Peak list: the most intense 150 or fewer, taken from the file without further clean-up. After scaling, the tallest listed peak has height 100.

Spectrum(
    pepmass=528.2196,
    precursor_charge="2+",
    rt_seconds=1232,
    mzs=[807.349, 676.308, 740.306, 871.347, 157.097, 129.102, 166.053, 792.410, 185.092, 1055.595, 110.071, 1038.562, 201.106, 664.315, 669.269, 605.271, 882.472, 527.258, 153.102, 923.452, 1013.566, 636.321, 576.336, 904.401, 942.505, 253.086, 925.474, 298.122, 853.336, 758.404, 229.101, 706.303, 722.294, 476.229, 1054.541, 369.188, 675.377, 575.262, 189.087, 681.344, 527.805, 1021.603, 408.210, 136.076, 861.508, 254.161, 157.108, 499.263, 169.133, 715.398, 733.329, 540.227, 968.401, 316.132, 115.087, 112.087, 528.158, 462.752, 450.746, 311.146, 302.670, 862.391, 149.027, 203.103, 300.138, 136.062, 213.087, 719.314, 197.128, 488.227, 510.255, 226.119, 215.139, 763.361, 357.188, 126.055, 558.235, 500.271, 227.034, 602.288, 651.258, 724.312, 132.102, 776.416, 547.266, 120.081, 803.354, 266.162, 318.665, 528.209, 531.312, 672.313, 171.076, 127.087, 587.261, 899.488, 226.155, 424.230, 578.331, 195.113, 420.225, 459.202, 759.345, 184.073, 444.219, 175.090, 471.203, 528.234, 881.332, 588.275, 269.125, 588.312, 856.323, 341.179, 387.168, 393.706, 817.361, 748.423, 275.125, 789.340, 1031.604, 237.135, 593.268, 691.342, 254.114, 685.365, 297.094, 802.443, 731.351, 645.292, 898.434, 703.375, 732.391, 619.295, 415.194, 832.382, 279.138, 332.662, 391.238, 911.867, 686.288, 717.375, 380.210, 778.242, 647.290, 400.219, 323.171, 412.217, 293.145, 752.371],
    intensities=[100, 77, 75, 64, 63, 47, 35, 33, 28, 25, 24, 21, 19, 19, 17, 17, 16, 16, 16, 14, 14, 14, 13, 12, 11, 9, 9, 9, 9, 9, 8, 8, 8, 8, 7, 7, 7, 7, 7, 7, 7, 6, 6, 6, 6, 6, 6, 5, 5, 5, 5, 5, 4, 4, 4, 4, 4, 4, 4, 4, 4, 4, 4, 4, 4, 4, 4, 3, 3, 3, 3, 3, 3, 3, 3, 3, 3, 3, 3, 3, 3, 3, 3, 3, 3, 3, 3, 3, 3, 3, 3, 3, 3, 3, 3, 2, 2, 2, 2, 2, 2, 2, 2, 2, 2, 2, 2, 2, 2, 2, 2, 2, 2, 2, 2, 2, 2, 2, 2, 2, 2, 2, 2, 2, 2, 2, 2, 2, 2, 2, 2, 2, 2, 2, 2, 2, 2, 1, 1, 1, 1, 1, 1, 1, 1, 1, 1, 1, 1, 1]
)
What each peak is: y1 = 166.053; y2 = 297.094; y4 = 540.227; y5 = 669.269; y6 = 740.306; y7 = 871.347; y8 = 968.401; b2 = 185.092; b3 = 316.132; b4 = 387.168; b6 = 672.313; b7 = 759.345; y4-CH4SO = 476.229; y5-CH4SO = 605.271; y5-H2O = 651.258; y6-CH4SO = 676.308; y6-H2O = 722.294; y7-CH4SO = 807.349; y7-H2O = 853.336; y8-CH4SO = 904.401; b3-H2O = 298.122; a2 = 157.097; a7 = 731.351; internal PMA = 300.138; internal AER = 357.188; internal AERS = 444.219; internal MAER = 488.227; imm(R-NH3) = 112.087
Hits:
* SPMAERSMM[Oxidation] (95%)
Formula: C40H70N12O15S3; Share of listed intensity explained: 46%; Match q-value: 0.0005; Precursor neutral mass: 1054.425 Da; Order taken from the database: none
Likely interfering peptide: RPDSAHKML, 2+, precursor 527.78. Ions: y1 = 132.102; b2 = 254.161; b3 = 369.188; y3 = 391.238; b5 = 527.258; b6 = 664.315; b7 = 792.410; b8 = 923.452

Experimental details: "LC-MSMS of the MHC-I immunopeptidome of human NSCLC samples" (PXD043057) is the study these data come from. Sample source (organism): Homo sapiens. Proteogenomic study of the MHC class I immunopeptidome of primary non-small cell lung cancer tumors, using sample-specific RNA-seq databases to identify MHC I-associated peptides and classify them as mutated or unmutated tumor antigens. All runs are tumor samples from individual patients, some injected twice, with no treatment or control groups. The peptides were not produced by a protease digestion step. Analysis was carried out on orbitrap.